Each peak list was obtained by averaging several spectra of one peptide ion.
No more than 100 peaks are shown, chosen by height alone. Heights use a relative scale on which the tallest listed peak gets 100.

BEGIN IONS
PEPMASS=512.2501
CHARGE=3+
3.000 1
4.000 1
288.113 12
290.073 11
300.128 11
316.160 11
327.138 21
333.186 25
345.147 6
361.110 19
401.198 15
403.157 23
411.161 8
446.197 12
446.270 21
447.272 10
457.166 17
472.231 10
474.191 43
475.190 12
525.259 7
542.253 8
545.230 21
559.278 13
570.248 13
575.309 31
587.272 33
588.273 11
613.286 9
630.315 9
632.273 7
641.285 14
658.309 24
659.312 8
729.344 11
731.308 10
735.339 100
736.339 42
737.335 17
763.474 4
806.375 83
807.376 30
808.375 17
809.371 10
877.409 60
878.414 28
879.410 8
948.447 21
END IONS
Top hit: WSAELAAAC(+57.02)EIWK, almost certain
Chemical formula: C70H103N17O20S | Species: Zea mays | Residues whose order the peaks leave open: W1-A3, W12-K13
What each peak is:
  288.11 int. SAE
  290.07 int. C(+57.02)E
  316.16 y2-NH3
  327.14 b3-H2O
  333.19 y2
  345.15 b3
  361.11 int. AC(+57.02)E
  401.20 int. SAEL
  403.16 int. C(+57.02)EI
  446.20 a4
  446.27 y3
  447.27 y3 isotope
  474.19 b4
  475.19 b4 isotope
  559.28 a5
  575.31 y4
  587.27 b5
  588.27 b5 isotope
  630.32 a6
  658.31 b6
  659.31 b6 isotope
  729.34 b7
  735.34 y5
  736.34 y5 isotope
  737.34 y5 2nd isotope
  806.38 y6
  807.38 y6 isotope
  808.38 y6 2nd isotope
  809.37 y6 3rd isotope
  877.41 y7
  878.41 y7 isotope
  879.41 y7 2nd isotope
  948.45 y8

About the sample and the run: organism=Zea mays. Precursors were fragmented using CID.